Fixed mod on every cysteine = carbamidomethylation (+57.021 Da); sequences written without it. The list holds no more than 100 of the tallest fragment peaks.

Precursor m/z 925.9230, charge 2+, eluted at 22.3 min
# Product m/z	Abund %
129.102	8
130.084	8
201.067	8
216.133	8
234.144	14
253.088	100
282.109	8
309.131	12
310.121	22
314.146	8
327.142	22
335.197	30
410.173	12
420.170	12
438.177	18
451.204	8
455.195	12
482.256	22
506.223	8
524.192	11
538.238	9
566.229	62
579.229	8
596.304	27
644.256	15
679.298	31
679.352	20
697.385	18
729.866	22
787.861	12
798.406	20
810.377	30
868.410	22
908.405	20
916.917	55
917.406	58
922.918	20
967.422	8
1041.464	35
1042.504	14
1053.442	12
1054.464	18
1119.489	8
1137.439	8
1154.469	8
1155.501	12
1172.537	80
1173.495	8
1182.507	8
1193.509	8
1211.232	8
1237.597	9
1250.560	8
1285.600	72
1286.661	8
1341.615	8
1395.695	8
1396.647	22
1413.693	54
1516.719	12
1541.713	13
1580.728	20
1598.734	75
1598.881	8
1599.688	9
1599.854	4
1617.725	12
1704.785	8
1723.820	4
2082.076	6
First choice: DHGQQIMNETTNFTSK
Assignment confidence: 0.99
Chemical formula: C76H119N23O29S
Calculated monoisotopic mass: 1849.8265 Da
Precursor mass error: +2.7 ppm
Bonds covered: 13 of 15
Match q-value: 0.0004
Precursor neutral mass: 1849.831 Da
Order taken from the database: N8-E9, S15-K16
Matched peaks:
253.09: b2
1172.54: y10
1598.73: y14
1285.60: y11
566.23: b5
917.41: precursor-NH3++
916.92: precursor-H2O++
1413.69: y12
1041.46: y9
335.20: y3
596.30: y5
868.41: y15++
482.26: y4
1396.65: y12-NH3
679.35: y6-H2O
798.41: y7
1580.73: y14-H2O
438.18: b4
234.14: y2
1541.71: y13
1053.44: b9
420.17: b4-H2O
1155.50: y10-NH3
1617.73: b14
538.24: a5
1599.69: b14-H2O
129.10: y1-H2O
130.08: y1-NH3
216.13: y2-H2O
314.15: internal GQQ
451.20: internal HGQQ
1154.47: b10

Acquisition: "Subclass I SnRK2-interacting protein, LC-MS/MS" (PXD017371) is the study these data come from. The sample under study is from Arabidopsis thaliana. Recorded for this sample: material: seedlings, GFP immunoprecipitate; extract: anti-GFP co-immunoprecipitation. The digestion used trypsin. Mass spectrometer used: TripleTOF 5600.